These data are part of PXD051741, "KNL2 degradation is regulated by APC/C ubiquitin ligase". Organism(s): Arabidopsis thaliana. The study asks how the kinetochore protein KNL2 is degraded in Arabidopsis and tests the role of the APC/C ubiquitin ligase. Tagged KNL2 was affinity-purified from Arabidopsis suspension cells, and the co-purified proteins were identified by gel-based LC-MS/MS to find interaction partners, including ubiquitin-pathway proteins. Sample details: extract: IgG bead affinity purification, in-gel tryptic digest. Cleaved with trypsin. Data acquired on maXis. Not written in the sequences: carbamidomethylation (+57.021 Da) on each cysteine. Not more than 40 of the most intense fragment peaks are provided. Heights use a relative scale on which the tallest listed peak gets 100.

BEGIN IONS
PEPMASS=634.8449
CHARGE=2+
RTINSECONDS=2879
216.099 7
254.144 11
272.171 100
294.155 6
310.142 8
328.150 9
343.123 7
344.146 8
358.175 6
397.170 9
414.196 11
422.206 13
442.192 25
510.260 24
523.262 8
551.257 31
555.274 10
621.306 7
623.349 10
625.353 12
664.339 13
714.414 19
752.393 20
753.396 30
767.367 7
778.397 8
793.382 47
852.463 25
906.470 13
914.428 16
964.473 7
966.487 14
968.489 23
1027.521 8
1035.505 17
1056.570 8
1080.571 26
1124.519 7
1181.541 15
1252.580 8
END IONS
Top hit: [Delta:H(2)C(2)]-VSDNITLLDPR 85% or something unlisted 15%
PTMs: an acetaldehyde adduct on the N-terminus | Calculated monoisotopic mass: 1267.6772 Da | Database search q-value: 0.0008 | Measured neutral mass: 1267.675 Da | Order not shown by the fragments: V1-S2, T6-D9, P10-R11
Ions assigned: 272.171 [y2], 714.414 [y6], 1056.570 [y9], 328.150 [b3], 442.192 [b4], 555.274 [b5], 310.142 [b3-H2O], 414.196 [a4]